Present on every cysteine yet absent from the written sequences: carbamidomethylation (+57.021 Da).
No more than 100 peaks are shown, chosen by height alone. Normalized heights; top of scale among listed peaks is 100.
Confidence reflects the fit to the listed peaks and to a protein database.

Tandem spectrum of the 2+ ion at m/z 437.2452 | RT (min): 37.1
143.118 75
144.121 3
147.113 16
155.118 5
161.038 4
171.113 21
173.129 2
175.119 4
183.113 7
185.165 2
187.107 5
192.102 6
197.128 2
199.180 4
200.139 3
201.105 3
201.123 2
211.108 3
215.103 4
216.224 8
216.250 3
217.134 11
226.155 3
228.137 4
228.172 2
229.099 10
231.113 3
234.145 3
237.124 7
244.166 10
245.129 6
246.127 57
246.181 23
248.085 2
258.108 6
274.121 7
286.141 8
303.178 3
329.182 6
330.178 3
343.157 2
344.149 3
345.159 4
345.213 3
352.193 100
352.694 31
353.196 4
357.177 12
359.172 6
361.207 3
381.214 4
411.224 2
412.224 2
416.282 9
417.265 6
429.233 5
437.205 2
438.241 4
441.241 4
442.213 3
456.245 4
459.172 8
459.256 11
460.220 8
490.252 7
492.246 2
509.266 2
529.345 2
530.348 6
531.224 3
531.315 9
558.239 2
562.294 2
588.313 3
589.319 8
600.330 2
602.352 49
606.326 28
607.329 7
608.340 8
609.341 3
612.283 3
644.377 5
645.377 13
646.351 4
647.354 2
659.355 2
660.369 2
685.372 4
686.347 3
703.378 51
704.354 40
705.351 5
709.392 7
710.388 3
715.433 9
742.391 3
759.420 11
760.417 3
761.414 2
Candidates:
1. AVPFNTPK, probability 99%
Elemental formula: C41H64N10O11
Theoretical neutral mass: 872.4756 Da
Mass error: +0.3 ppm
Explained intensity: 42%
Bonds covered: 6 of 7
Measured neutral mass: 872.476 Da
Annotated peaks: 143.118 is a2, 144.121 is a2+i, 147.113 is y1, 171.113 is b2, 226.155 is y2-18, 244.166 is y2, 345.213 is y3, 352.193 is y6^2, 352.694 is y6^2+i, 353.196 is y6^2+2i, 359.172 is internal PFN, 459.256 is y4, 460.220 is internal PFNT, 588.313 is y5-18, 606.326 is y5, 607.329 is y5+i, 685.372 is y6-18, 686.347 is y6-17, 703.378 is y6

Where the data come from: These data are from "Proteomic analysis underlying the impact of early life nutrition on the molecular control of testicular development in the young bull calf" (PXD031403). Material from Bos taurus was analysed. Sample details: material: testes parenchyma. Enzyme used for proteolysis: trypsin. Spectra from Q Exactive, fragmentation method HCD.